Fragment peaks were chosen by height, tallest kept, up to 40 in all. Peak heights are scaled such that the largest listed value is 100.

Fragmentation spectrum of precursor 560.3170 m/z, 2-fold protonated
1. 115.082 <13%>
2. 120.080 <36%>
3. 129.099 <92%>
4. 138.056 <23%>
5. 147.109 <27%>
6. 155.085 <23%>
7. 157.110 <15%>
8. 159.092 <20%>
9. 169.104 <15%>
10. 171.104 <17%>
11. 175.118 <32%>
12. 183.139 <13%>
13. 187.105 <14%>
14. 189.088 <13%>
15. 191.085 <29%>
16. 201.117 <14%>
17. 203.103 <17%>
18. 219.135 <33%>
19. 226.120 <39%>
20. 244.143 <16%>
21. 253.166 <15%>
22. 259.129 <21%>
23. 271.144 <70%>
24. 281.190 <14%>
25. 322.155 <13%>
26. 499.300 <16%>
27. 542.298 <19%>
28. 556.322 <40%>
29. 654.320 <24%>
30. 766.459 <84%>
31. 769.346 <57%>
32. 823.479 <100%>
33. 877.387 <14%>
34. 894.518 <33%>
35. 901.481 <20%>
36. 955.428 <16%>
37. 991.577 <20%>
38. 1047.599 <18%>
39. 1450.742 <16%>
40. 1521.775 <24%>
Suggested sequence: AGPAGPIGPVGAR (99%)
Mass error: -0.2 ppm
Matched intensity: 33%
Bond coverage: 7 of 12
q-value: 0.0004
Cleavage: one end was not made by the enzyme
Residues the ladder does not order: A1-G2, P6-I7, P9-A12
Interpreted peaks: 823.479 [y9], 766.459 [y8], 556.322 [y6], 226.120 [b3], 894.518 [y10], 175.118 [y1], 991.577 [y11], 499.300 [y5], 157.110 [y1-H2O]

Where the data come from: Proteolytic enzyme: trypsin.